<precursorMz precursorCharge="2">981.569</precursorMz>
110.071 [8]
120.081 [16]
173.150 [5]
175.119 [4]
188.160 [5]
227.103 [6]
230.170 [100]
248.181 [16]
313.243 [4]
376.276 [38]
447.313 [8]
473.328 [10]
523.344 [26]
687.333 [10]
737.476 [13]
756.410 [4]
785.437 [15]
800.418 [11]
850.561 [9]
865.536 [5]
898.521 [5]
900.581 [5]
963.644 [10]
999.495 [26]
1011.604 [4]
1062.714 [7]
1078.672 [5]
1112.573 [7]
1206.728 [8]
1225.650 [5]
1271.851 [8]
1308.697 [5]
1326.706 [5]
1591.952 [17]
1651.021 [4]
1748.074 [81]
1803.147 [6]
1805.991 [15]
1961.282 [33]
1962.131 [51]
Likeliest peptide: (+42.01)-GDPSK(+229.16)QDILTIFK(+229.16) (confidence 99%)
Share of listed intensity explained: 70% | From protein: ADP-ribosylation factor GTPase-activating protein 3 (ARFGAP3, Q9NP61) | Organism: Homo sapiens | Observed mass: 1961.123 Da | Order taken from the database: G1-D2, S4-K5
Ion assignments:
110.071 [8] <none>
120.081 [16] <Imm-F>
173.150 [5] <none>
175.119 [4] <none>
188.160 [5] <none>
227.103 [6] <none>
230.170 [100] <intact tag>
248.181 [16] <none>
313.243 [4] <none>
376.276 [38] <y1>
447.313 [8] <none>
473.328 [10] <none>
523.344 [26] <y2>
687.333 [10] <none>
737.476 [13] <y4>
756.410 [4] <b5>
785.437 [15] <internal PSK(+229.16)QD>
800.418 [11] <none>
850.561 [9] <y5>
865.536 [5] <y11-H2O 2+>
898.521 [5] <internal PSK(+229.16)QDI>
900.581 [5] <none>
963.644 [10] <y6>
999.495 [26] <b7>
1011.604 [4] <none>
1062.714 [7] <none>
1078.672 [5] <y7>
1112.573 [7] <b8>
1206.728 [8] <y8>
1225.650 [5] <none>
1271.851 [8] <none>
1308.697 [5] <b10-H2O>
1326.706 [5] <b10>
1591.952 [17] <none>
1651.021 [4] <y10>
1748.074 [81] <y11>
1803.147 [6] <none>
1805.991 [15] <none>
1961.282 [33] <none>
1962.131 [51] <prec>

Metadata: Sample species: Homo sapiens. Sample conditions: material: esophageal biopsy; multiplexed: Barrett's esophagus, paired adjacent normal and non-Barrett's control biopsies. The digesting enzyme was trypsin. MS instrument: Q Exactive HF-X. Charge deconvolution was applied to those fragments whose charge was readable.